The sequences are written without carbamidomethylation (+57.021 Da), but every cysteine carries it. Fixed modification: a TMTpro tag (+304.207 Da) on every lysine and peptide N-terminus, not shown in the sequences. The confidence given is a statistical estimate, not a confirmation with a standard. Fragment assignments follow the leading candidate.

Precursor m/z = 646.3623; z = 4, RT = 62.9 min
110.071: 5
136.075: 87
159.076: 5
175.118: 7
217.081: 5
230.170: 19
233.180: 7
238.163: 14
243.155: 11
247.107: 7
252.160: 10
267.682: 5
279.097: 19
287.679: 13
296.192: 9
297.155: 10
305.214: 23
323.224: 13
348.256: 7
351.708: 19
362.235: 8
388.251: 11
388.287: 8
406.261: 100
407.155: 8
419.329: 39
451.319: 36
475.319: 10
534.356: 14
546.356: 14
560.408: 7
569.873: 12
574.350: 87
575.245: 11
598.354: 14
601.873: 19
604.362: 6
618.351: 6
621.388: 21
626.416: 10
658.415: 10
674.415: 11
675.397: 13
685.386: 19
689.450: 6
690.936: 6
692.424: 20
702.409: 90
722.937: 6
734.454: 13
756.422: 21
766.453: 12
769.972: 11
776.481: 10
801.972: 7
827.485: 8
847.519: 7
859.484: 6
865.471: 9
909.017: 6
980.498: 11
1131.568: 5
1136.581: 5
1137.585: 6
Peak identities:
- 451.32: y1
- 598.35: y2
- 685.39: y3
- 756.42: y4
- 722.94: y7^2+
- 766.45: y8^2+
- 801.97: y9^2+
- 859.48: y10^2+
- 406.26: b1
- 574.35: b3
- 702.41: b4
- 865.47: b5
- 980.50: b6
- 534.36: y2-CH4SO
- 621.39: y3-CH4SO
- 692.42: y4-CH4SO
- 690.94: y7-CH4SO^2+
- 734.45: y8-CH4SO^2+
- 769.97: y9-CH4SO^2+
- 827.49: y10-CH4SO^2+
- 475.32: a2
- 546.36: a3
- 674.42: a4
- 159.08: AS internal
- 279.10: YD internal
- 297.16: PAQ internal
- 407.16: QYD internal
- 575.25: PAQYD internal
- 689.45: E(+14.02)LK internal
- 776.48: SE(+14.02)LK internal
- 136.08: Imm-Y
- 305.21: intact tag
Suggested sequence: TPAQYDASE(+14.02)LKASM(+15.99)K, probability 65%; or none of these, probability 35%
Neutral mass: 2581.420 Da

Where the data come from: The sample derives from Homo sapiens. Enzyme used for proteolysis: trypsin. The spectra come from Orbitrap Exploris 480, and fragmentation was by HCD.